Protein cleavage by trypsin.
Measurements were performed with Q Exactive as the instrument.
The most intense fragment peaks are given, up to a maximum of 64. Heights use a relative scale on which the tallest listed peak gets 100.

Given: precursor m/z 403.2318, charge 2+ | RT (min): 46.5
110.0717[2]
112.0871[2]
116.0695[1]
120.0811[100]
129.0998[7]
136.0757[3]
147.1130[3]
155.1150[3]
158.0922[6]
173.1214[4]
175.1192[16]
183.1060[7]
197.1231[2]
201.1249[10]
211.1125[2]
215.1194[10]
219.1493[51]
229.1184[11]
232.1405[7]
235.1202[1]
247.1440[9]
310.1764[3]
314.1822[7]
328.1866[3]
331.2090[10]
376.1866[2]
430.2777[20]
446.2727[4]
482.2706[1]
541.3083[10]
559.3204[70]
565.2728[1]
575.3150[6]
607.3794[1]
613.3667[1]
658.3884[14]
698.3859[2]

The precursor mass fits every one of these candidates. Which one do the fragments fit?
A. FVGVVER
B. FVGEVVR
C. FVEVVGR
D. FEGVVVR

Candidate C: FVEVVGR. b and y ions matched in the spectrum: 4 for A, 4 for B, 8 for C and 2 for D.

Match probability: 0.99
Labelled peaks: imm. F (120.0811) | y(5) (559.3204) | a(2) (219.1493) | y(4) (430.2777) | y(1) (175.1192) | y(6) (658.3884) | internal VE (229.1184) | internal VE-CO (201.1249) | y(5)-H2O (541.3083) | y(3) (331.2090) | b(2) (247.1440) | y(3)-NH3 (314.1822) | y(2) (232.1405) | y(1)-NH3 (158.0922) | internal VEV (328.1866) | internal VEV-H2O (310.1764) | imm. R-NH3 (112.0871) | b(3) (376.1866)